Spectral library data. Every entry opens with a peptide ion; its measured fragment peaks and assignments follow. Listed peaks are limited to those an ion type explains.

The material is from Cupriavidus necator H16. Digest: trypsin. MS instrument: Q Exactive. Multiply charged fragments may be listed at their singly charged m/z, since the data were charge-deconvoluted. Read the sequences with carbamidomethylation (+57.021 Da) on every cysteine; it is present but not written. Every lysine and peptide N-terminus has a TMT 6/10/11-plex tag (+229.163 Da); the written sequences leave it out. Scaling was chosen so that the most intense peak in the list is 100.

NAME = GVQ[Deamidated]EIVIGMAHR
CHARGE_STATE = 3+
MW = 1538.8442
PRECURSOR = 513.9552
# m/z | I(rel) % | annotation
102.056 | 13 | imm E
104.054 | 5 | imm M
110.072 | 22 | imm H
112.088 | 6 | imm R-NH3
158.094 | 8 | y1-NH3
175.120 | 36 | y1
209.105 | 5 | internal AH
230.172 | 58 | whole tag
295.153 | 7 | y2-NH3
312.180 | 4 | y2
358.268 | 4 | a2
366.191 | 4 | y3-NH3
383.216 | 6 | y3
386.261 | 16 | b2
487.309 | 4 | a3
554.253 | 6 | y5-NH3
571.280 | 59 | y5
616.354 | 20 | a4
644.348 | 100 | b4
667.338 | 4 | y6-NH3
684.363 | 39 | y6
729.436 | 12 | a5
757.431 | 47 | b5
783.431 | 13 | y7
856.500 | 17 | b6
$$$$
How sure: very strong, 98%